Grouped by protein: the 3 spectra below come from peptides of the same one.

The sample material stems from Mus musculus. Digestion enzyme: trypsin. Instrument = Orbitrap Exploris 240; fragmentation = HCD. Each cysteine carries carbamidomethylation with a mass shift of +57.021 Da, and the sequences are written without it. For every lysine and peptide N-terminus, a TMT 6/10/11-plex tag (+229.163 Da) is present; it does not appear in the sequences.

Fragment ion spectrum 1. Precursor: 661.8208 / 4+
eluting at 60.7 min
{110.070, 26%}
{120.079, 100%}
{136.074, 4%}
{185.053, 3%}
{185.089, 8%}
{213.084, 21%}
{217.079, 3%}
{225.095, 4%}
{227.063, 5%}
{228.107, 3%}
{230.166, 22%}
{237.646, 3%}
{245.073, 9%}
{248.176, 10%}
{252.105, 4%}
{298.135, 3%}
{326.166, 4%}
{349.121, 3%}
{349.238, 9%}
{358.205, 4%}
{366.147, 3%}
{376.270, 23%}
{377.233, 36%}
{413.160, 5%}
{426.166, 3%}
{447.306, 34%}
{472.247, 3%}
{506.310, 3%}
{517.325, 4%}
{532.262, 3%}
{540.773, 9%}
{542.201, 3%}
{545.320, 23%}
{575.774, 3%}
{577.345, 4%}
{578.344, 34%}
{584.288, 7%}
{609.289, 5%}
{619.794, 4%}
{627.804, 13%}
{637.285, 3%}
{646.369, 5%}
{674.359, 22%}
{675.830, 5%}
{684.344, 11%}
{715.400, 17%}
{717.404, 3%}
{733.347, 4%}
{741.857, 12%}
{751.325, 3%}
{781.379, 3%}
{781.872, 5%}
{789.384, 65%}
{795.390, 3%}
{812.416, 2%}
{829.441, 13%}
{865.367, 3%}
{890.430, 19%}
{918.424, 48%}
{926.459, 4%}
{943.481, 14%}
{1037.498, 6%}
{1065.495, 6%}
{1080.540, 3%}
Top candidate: FPAEDEFPDLSSHNNHMAK
Probability correct: 0.99
Peaks accounted for: {"Imm-F": 120.08, "b5": 789.38, "b6": 918.42, "b1": 377.23, "y2": 447.31, "y3": 578.34, "Imm-H": 110.07, "y1": 376.27, "b3": 545.32, "whole tag": 230.17, "b4": 674.36, "internal PD": 213.08, "a6": 890.43, "y4": 715.40, "y6": 943.48, "y9^2": 627.80, "y5": 829.44, "y11^2": 741.86, "y10^2": 684.34, "internal ED": 245.07, "y7^2": 540.77, "a1": 349.24, "internal PD-28": 185.09, "y8^2": 584.29, "a7": 1037.50, "b7": 1065.50, "y12-17^2": 781.87, "internal PAED": 413.16, "internal ED-18": 227.06, "a4": 646.37, "y10-17^2": 675.83, "a3": 517.33, "internal SH": 225.10, "y11-17^2": 733.35, "internal PDL": 326.17, "internal HN": 252.11, "y6-17": 926.46, "y4^2": 358.21, "y8-17^2": 575.77, "y7": 1080.54, "internal HNN": 366.15, "y7-17^2": 532.26, "internal PDLSSH": 637.29, "y6^2": 472.25, "internal SSHN": 426.17, "internal ED-28": 217.08, "y12-18^2": 781.38, "internal PAE": 298.14, "internal PAEDE": 542.20, "y5-17": 812.42}

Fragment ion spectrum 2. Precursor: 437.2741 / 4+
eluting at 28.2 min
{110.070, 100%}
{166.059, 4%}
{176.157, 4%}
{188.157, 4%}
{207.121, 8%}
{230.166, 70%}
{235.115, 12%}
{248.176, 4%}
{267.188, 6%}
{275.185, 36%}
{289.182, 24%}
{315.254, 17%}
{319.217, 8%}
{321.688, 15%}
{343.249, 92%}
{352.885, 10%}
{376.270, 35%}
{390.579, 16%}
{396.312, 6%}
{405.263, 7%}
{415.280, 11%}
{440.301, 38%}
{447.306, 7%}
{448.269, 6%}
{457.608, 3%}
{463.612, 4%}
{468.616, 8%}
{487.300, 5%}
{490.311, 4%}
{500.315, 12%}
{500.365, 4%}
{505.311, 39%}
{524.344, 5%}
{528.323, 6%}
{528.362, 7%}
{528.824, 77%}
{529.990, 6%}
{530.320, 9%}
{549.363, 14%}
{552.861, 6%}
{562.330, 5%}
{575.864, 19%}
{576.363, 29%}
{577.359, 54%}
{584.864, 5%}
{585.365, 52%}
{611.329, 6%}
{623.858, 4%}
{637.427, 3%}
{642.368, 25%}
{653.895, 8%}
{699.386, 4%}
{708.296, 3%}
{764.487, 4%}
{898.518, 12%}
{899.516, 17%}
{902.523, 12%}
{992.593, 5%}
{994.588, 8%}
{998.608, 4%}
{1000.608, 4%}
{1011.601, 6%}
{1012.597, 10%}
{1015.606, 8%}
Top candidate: LPHLGKHEK
Probability correct: 0.99
Peaks accounted for: {"Imm-H": 110.07, "b1": 343.25, "y5^2": 528.82, "whole tag": 230.17, "b3": 577.36, "y6^2": 585.37, "y2": 505.31, "b2": 440.30, "y1": 376.27, "y6-18^2": 576.36, "y3": 642.37, "b3^2": 289.18, "a1": 315.25, "y6^3": 390.58, "y3^2": 321.69, "a3": 549.36, "internal PH": 235.12, "y4^2": 500.32, "internal GK": 415.28, "y5^3": 352.89, "y7^2": 653.90, "internal PH-28": 207.12, "y8^3": 468.62, "internal LGK": 528.36, "b6^2": 552.86, "y2-18": 487.30, "b8^3": 457.61}

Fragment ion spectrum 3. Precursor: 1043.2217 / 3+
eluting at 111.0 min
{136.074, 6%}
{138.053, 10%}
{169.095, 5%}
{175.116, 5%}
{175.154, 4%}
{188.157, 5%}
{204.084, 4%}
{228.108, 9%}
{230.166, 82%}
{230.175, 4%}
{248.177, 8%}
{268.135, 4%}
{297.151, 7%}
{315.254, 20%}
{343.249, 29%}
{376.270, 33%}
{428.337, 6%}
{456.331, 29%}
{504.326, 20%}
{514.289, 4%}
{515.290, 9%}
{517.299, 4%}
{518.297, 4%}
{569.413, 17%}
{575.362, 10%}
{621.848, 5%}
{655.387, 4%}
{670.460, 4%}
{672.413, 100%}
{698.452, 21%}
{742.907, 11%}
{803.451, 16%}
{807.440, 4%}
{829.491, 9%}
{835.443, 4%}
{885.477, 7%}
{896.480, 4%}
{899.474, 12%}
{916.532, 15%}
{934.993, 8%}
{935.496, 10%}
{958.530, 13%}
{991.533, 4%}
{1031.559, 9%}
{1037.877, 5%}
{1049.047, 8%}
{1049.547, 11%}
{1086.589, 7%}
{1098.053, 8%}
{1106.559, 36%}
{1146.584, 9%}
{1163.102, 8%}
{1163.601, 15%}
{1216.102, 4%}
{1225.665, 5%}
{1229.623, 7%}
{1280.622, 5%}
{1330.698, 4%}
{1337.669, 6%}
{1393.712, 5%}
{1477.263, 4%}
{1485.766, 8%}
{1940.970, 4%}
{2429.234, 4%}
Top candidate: LLIEMEQRLEQGQAIDDLMPAQK
Probability correct: 0.99
Peaks accounted for: {"y4": 672.41, "whole tag": 230.17, "b17^2": 1106.56, "y1": 376.27, "b2": 456.33, "b1": 343.25, "b4": 698.45, "a1": 315.25, "y2": 504.33, "b3": 569.41, "y5": 803.45, "y6": 916.53, "b18^2 iso1": 1163.60, "b6": 958.53, "b13^2": 899.47, "b16^2 iso1": 1049.55, "b10^2": 742.91, "b14^2 iso1": 935.50, "y3": 575.36, "y7": 1031.56, "b5": 829.49, "y8": 1146.58, "b16^2": 1049.05, "b18^2": 1163.10, "b14^2": 934.99, "b17-17^2": 1098.05, "b7": 1086.59, "internal PAQ": 297.15, "a2": 428.34, "internal PA": 169.10, "b8^2": 621.85, "b8-17": 1225.67, "b15^2": 991.53, "y4-17": 655.39, "y10": 1330.70, "a4": 670.46, "b12^2": 835.44}

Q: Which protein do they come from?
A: Creatine kinase B-type (Ckb, Q04447).

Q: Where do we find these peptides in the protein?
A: FPAEDEFPDLSSHNNHMAK (14-32), LPHLGKHEK (299-307), LLIEMEQRLEQGQAIDDLMPAQK (359-381).

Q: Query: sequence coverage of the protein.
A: Of the 381 residues in the protein, the peptides cover 51, or 13%.